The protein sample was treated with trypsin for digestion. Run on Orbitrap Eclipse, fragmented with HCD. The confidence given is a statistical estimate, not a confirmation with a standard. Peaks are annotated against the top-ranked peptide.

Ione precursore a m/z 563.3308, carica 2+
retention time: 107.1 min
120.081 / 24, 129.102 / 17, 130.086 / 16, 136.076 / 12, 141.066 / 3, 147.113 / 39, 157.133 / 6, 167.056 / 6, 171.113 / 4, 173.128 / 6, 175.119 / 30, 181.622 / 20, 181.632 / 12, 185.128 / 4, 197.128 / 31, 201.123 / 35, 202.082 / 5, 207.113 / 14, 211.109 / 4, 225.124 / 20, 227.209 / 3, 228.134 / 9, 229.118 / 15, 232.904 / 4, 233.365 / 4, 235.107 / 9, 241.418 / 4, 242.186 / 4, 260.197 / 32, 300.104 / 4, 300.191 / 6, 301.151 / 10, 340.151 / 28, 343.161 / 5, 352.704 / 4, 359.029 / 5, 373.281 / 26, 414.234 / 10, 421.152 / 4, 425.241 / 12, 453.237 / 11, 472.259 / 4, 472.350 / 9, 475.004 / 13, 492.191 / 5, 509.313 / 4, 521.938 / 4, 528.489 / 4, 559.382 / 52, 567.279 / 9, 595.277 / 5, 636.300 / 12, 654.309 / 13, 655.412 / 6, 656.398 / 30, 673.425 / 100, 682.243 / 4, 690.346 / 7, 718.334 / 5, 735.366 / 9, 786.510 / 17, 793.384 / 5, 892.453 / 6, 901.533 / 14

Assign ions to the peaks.
147.11 (y1 +K); 260.20 (y2 +L); 373.28 (y3 +L); 472.35 (y4 +V); 559.38 (y5 +S); 673.43 (y6 +N); 786.51 (y7 +L); 901.53 (y8 +D); 225.12 (b2 +(-17.03)-QL); 340.15 (b3 +D); 453.24 (b4 +L); 567.28 (b5 +N); 654.31 (b6 +S); 129.10 (y1-H2O); 130.09 (y1-NH3); 242.19 (y2-H2O); 655.41 (y6-H2O); 656.40 (y6-NH3); 207.11 (b2-H2O); 636.30 (b6-H2O); 735.37 (b7-H2O); 197.13 (a2); 425.24 (a4); 201.12 (internal-LD-CO); 202.08 (internal-NS); 228.13 (internal-LN); 229.12 (internal-LD); 300.19 (internal-SVL); 301.15 (internal-NSV); 343.16 (internal-DLN); 414.23 (internal-LNSV)

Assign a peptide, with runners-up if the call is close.
(-17.03)-QLDLNSVLLK 99%